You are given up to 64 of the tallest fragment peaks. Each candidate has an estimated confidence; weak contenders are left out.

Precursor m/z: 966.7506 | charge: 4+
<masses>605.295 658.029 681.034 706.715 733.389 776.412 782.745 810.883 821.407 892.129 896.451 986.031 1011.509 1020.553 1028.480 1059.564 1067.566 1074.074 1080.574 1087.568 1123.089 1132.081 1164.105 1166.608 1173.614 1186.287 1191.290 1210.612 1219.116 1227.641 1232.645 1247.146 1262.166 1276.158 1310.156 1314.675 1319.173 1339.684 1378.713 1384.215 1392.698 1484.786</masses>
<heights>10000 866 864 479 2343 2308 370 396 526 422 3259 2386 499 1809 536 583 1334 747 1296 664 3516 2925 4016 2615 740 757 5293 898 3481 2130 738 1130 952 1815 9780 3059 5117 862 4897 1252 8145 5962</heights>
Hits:
#1 EYPNAFIRIIGFDNTRQVQC[+71.0371]ISFIAYKPPSFTG (less likely, 35%)
Precursor neutral mass: 3862.973 Da
Fragment assignments:
605.295	y6
1310.156	b22-18^2
1392.698	b23^2
1191.290	y31^3
1319.173	b22^2
1123.089	b19-18^2
1219.116	b20^2
896.451	y8
1314.675	y12
1132.081	b19^2
733.389	y7
1227.641	y11
1080.574	y10
1210.612	y11-17
1087.568	b9-17

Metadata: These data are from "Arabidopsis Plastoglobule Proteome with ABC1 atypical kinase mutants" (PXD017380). The sample material stems from Arabidopsis thaliana. Enzyme used for proteolysis: trypsin. The spectra were recorded on Q Exactive.